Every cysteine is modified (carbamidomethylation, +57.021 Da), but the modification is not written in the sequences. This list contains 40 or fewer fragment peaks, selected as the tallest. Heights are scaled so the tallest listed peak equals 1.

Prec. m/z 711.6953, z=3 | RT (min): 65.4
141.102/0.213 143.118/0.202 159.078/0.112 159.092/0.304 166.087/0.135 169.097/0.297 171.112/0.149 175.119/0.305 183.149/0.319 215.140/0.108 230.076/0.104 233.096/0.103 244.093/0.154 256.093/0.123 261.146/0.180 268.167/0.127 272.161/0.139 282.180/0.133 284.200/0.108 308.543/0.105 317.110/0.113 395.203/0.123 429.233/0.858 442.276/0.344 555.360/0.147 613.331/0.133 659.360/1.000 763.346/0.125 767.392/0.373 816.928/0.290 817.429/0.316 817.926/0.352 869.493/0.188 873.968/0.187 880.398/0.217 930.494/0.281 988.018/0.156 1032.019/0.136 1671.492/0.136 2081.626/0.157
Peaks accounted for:
175.119 → y1
442.276 → y4
555.360 → y5
869.493 → y7
659.360 → y10++
767.392 → y12++
816.928 → y13++
930.494 → y16++
988.018 → y17++
159.078 → b2
256.093 → b3-H2O
143.118 → int GL-CO
171.112 → int GL
230.076 → int DGG
268.167 → int PLG
317.110 → int SDGG
429.233 → int LVTD
159.092 → Imm-W
817.429 → y13++ isotope
817.926 → y13++ 2nd isotope
Plausible peptides:
1. ASDGGLVTDYREWQIPLGR 0.99
Mods: none
Chemical formula: C94H145N27O30
Calculated monoisotopic mass: 2132.0651 Da
Explained intensity: 65%
Cleavages seen: 9 of 18
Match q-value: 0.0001
Protein's organism: Madurella mycetomatis
Measured neutral mass: 2132.064 Da

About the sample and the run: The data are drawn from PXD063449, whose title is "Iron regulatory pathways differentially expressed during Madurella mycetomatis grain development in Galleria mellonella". Sample species: Madurella mycetomatis. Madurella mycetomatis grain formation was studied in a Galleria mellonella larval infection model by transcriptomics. Sample conditions: strain: MM55; material: mycelia; treatment: iron limitation; time: 7 days; medium: iron-deplete yeast nitrogen base with glucose and glutamine, pH 6.5; extract: SDS lysate, FASP tryptic digest. Digest: trypsin. Instrument and fragmentation method: Q Exactive, HCD.